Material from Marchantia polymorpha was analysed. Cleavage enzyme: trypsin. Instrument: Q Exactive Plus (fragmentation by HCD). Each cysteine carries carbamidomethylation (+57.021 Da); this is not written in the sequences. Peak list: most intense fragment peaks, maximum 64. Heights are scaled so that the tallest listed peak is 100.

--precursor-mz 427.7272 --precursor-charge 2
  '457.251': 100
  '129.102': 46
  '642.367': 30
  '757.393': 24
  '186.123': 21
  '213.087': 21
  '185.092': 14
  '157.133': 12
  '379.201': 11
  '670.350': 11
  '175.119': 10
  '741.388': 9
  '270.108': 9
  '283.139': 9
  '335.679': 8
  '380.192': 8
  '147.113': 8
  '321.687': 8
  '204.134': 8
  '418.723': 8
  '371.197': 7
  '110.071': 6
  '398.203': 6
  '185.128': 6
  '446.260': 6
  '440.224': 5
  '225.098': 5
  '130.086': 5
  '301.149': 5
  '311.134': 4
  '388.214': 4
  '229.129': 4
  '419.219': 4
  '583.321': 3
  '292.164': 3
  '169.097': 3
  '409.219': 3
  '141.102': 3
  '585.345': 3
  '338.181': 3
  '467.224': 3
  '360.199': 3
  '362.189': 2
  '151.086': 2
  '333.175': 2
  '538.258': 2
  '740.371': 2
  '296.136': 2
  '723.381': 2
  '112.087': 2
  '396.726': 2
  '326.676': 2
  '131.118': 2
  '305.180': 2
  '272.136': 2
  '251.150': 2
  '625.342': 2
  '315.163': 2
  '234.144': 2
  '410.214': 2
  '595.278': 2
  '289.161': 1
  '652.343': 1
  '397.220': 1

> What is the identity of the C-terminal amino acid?
Arginine (R).

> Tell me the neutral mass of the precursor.
The m/z less the proton mass (1.00728), all multiplied by 2, is 853.440 Da.

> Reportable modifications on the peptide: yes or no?
No modification to report.

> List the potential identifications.
PDGKPANR
Confidence in the match: 0.99
Runners-up: none in contention

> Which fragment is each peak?
imm(R-NH3) (112.09) | PA-CO internal (141.10) | PA internal (169.10) | y1 (175.12) | a2 (185.09) | GK internal (186.12) | b2 (213.09) | y4 2+ (229.13) | b3 (270.11) | y2-NH3 (272.14) | PAN internal (283.14) | y2 (289.16) | DGK internal (301.15) | y6 2+ (321.69) | y3 (360.20) | y7 2+ (379.20) | b4-H2O (380.19) | b4 (398.20) | precursor-H2O 2+ (418.72) | y4-NH3 (440.22) | y4 (457.25) | y5 (585.35) | y6-NH3 (625.34) | y6 (642.37) | y7-NH3 (740.37) | y7 (757.39)

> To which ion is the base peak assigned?
m/z 457.251 is due to y4, that is, the last 4 residues (PANR), charge 1+.

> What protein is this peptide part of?
inorganic diphosphatase (AXG93_2210s1200, A0A176VZA4), residues 702 to 709.

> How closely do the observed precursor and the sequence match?
The m/z should be 427.7276 in theory, so the error is -0.9 ppm.

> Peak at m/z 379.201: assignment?
The peak at m/z 379.201 is y7 2+: the last 7 residues (DGKPANR), charge 2+.